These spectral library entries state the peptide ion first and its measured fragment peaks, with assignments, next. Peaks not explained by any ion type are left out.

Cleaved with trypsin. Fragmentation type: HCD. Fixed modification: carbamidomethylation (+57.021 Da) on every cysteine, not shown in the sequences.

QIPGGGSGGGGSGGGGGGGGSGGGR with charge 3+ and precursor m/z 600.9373
(172.072 16) "int(GGG)"
(214.155 100) "a2"
(224.139 11) "b2-H2O"
(242.149 49) "b2"
(346.182 33) "y4"
(359.666 27) "y10++"
(388.174 21) "y11++"
(416.686 24) "y12++"
(433.215 23) "y5"
(445.197 29) "y13++"
(490.236 29) "y6"
(547.256 55) "y7"
(594.934 11) "prec-H2O+++"
(604.279 55) "y8"
(661.300 50) "y9"
(718.320 46) "y10"
(771.325 30) "y23-H2O++"
(775.343 33) "y11"
(780.329 65) "y23++"
(832.369 20) "y12"
(889.382 27) "y13"
(976.418 11) "y14"
Probability: 99%